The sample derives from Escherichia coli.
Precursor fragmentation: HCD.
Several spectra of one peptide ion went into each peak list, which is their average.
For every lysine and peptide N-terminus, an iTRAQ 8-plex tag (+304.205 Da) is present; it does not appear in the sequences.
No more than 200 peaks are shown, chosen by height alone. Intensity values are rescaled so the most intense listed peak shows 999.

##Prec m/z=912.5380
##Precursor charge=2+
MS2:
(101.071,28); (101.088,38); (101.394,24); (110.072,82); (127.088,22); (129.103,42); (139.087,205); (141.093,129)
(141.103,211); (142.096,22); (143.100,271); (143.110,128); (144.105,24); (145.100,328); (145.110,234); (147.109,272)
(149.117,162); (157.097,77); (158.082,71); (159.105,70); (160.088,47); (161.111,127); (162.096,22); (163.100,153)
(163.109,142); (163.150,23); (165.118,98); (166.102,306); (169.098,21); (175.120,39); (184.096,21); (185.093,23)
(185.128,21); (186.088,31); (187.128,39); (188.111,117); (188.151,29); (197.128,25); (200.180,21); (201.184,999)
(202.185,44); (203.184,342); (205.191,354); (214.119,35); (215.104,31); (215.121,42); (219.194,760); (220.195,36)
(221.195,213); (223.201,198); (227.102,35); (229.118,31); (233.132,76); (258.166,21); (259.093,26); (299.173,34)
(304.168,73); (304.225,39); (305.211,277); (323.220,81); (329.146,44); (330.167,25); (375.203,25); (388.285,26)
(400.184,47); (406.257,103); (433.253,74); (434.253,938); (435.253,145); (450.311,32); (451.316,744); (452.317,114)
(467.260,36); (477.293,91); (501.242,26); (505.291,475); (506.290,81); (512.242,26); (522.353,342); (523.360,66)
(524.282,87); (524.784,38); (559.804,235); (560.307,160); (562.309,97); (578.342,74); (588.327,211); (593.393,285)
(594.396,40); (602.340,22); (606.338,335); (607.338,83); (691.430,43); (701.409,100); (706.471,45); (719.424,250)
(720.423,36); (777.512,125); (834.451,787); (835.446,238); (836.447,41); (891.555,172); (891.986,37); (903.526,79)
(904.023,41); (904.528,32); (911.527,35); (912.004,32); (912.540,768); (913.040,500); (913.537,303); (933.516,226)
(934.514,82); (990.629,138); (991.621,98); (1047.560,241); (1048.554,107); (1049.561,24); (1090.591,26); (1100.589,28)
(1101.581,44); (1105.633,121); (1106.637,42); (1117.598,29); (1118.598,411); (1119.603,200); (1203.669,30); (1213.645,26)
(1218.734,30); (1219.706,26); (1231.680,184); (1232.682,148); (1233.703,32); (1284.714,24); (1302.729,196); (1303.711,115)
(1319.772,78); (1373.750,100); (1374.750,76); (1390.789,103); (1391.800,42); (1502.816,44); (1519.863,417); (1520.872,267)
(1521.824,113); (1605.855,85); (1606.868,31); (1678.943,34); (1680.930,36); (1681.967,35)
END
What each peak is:
451.32 → y1
522.35 → y2
593.39 → y3
706.47 → y4
777.51 → y5
891.56 → y6
990.63 → y7
1218.73 → y9
1319.77 → y10
434.25 → b1
505.29 → b2
606.34 → b3
719.42 → b4
834.45 → b5
933.52 → b6
1047.56 → b7
1118.60 → b8
1231.68 → b9
1302.73 → b10
1373.75 → b11
588.33 → b3-H2O
701.41 → b4-H2O
1100.59 → b8-H2O
1101.58 → b8-NH3
1284.71 → b10-H2O
406.26 → a1
477.29 → a2
578.34 → a3
691.43 → a4
1090.59 → a8
903.53 → p-H2O++
912.54 → p++
185.13 → internal AL
186.09 → internal NA
214.12 → internal VN
215.10 → internal DV
229.12 → internal ID
299.17 → internal NAL
329.15 → internal DVN
330.17 → internal TID
400.18 → internal DVNA
305.21 → tag ion
435.25 → b1 iso1
452.32 → y1 iso1
506.29 → b2 iso1
523.36 → y2 iso1
594.40 → y3 iso1
607.34 → b3 iso1
720.42 → b4 iso1
835.45 → b5 iso1
836.45 → b5 iso2
904.02 → p-H2O++ iso1
904.53 → p-H2O++ iso2
913.04 → p++ iso1
913.54 → p++ iso2
934.51 → b6 iso1
991.62 → y7 iso1
1048.55 → b7 iso1
1049.56 → b7 iso2
1119.60 → b8 iso1
1232.68 → b9 iso1
1233.70 → b9 iso2
1374.75 → b11 iso1
Top candidate: EATIDVNALAAK (prob. 99%)
PTMs: only the fixed ones; Chemical formula: C66[13C]14H138N20[15N]2O25; Theoretical neutral mass: 1823.0614 Da; Cleavages seen: 11 of 11; Species: Escherichia coli